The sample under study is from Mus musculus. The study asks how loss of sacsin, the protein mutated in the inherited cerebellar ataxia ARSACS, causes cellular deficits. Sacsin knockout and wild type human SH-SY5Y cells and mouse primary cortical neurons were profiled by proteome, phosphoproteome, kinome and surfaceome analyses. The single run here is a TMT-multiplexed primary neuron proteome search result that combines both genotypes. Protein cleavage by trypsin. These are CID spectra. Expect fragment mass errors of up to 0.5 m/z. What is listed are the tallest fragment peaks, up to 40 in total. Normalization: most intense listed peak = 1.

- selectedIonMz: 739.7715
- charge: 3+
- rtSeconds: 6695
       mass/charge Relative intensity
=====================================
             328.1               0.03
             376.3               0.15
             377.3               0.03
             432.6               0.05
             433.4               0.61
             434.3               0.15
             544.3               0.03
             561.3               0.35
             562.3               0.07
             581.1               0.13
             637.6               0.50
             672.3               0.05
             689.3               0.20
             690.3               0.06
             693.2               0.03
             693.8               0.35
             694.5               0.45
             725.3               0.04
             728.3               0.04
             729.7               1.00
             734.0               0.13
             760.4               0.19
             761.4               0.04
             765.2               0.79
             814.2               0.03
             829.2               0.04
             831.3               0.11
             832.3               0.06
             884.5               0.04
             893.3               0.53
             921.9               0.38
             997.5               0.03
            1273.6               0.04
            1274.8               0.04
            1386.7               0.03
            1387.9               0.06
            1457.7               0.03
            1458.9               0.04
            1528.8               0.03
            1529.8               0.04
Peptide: (+229.16)-GLALLNGEYLLAAQQGK(+229.16)
Assignment confidence: 99%
Molecular formula: C95[13C]8H171N23[15N]2O28; Calculated monoisotopic mass: 2216.2934 Da; Precursor mass error: -0.4 ppm; Intensity explained: 88%; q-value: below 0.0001; From protein: WD repeat-containing protein 18 (Wdr18, Q4VBE8); Location: 43-59; Taxon: Mus musculus; Precursor neutral mass: 2216.293 Da; Stretches of unproven order: G1-E8
What each peak is: b12^2 at 729.7, b13^2 at 765.2, y2 at 433.4, b15^2 at 893.3, b10^2 at 637.6, b16^2 at 921.9, y3 at 561.3, b11^2 at 693.8, y4 at 689.3, y5 at 760.4, y1 at 376.3, y2 iso1 at 434.3, b9^2 at 581.1, p-H2O^3 at 734.0, y6 at 831.3, y3 iso1 at 562.3, y4 iso1 at 690.3, y6 iso1 at 832.3, y4-NH3 at 672.3, y5 iso1 at 761.4, b14^2 at 829.2, b10 at 1273.6, b10 iso1 at 1274.8, b13 at 1528.8, b11 at 1386.7, y3-NH3 at 544.3, b12 at 1457.7, b8 at 997.5, y1 iso1 at 377.3